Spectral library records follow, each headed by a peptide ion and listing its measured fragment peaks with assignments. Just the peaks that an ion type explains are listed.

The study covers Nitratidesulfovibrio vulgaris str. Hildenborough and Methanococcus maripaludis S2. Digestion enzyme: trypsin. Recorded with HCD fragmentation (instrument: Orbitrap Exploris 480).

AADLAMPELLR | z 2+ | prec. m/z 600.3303
102.056: 2 imm E
104.053: 3 imm M
115.087: 12 a2
143.082: 16 b2
175.120: 8 y1
185.129: 3 LA internal
201.124: 9 DL-CO internal
203.087: 2 AM internal
227.105: 2 PE internal
229.120: 6 DL internal
258.109: 55 b3
288.205: 2 y2
300.157: 16 ADL internal
314.196: 3 y5++
343.199: 10 a4
353.183: 2 b4-H2O
371.193: 16 b4
401.288: 6 y3
414.237: 7 a5
424.222: 2 b5-H2O
442.232: 15 b5
530.332: 2 y4
573.272: 2 b6
610.360: 5 y5-NH3
627.385: 100 y5
741.399: 2 y6-NH3
758.426: 68 y6
829.464: 80 y7
942.548: 15 y8
1057.577: 19 y9
Chance of being right: 0.99

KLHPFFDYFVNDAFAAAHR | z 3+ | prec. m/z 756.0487
110.071: 13 imm H
120.081: 71 imm F
136.076: 73 imm Y
175.119: 16 y1
230.078: 15 ND internal
245.129: 8 PF internal
301.114: 8 NDA internal
312.180: 10 y2
336.682: 9 y6++
361.236: 14 b3-H2O
379.247: 40 b3
383.215: 18 y3
443.237: 10 b7++
454.252: 45 y4
486.737: 10 y9++
507.225: 12 PFFD internal
524.767: 25 b8++
525.290: 81 y5
536.269: 8 y10++
598.302: 30 b9++
647.836: 15 b10++
670.292: 8 PFFDY internal
672.359: 85 y6
743.397: 53 y7
762.369: 16 b12++
789.373: 8 b13-NH3++
797.892: 10 b13++
858.426: 44 y8
885.462: 21 b7
944.450: 10 y16++
955.434: 14 y9-NH3
972.467: 100 y9
1048.528: 42 b8
1054.505: 8 y10-NH3
1071.535: 31 y10
1195.596: 51 b9
1218.604: 9 y11
1294.666: 16 b10
Chance of being right: 0.99

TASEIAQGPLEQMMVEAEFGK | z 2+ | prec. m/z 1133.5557
120.081: 23 imm F
129.103: 68 y1-H2O
173.093: 25 b2
204.135: 33 y2
242.115: 23 b3-H2O
330.168: 31 SEI internal
351.203: 61 y3
371.156: 83 b4-H2O
389.168: 100 b4
474.257: 41 a5
480.246: 27 y4
484.239: 42 b5-H2O
502.255: 49 b5
551.280: 37 y5
555.282: 40 b6-H2O
573.288: 39 b6
680.326: 56 y6
701.345: 23 b7
758.375: 21 b8
779.397: 30 y7
780.403: 31 y7 13C
910.442: 32 y8
1041.493: 31 y9
1169.555: 21 y10
1508.737: 37 y13
1565.752: 43 y14
Chance of being right: 0.90

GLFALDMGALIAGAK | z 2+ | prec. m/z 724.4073
104.053: 3 imm M
120.081: 85 imm F
129.103: 20 y1-H2O
143.118: 19 a2
147.114: 6 y1
157.135: 5 AL-CO internal
171.113: 12 b2
185.130: 4 AL internal
191.119: 12 FA-CO internal
201.125: 4 y2-NH3
219.114: 17 FA internal
227.176: 3 LI internal
229.119: 3 LD internal
242.151: 6 GAL internal
275.173: 11 y3
300.159: 5 ALD internal
313.188: 3 IAGA internal
318.183: 61 b3
332.198: 4 LFA internal
346.210: 27 y4
355.236: 5 GALI internal
361.226: 13 a4
373.191: 3 MGAL internal
375.135: 4 DMGA internal
389.221: 39 b4
447.227: 8 FALD internal
459.297: 13 y5
572.380: 12 y6
617.331: 3 b6
643.417: 11 y7
700.439: 57 y8
831.481: 43 y9
946.506: 100 y10
1059.591: 62 y11
1130.628: 37 y12
1277.702: 8 y13
Chance of being right: 0.99

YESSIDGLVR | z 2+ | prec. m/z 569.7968
102.055: 4 imm E
136.076: 85 imm Y
143.118: 3 GL-CO internal
171.114: 2 GL internal
175.120: 11 y1
265.119: 53 a2
274.189: 2 y2
293.115: 25 b2
362.135: 2 b3-H2O
380.143: 3 b3
444.295: 27 y4
449.169: 2 b4-H2O
559.323: 24 y5
672.407: 12 y6
829.448: 2 y8-NH3
846.475: 100 y8
957.506: 7 y9-H2O
975.516: 17 y9
Chance of being right: 0.99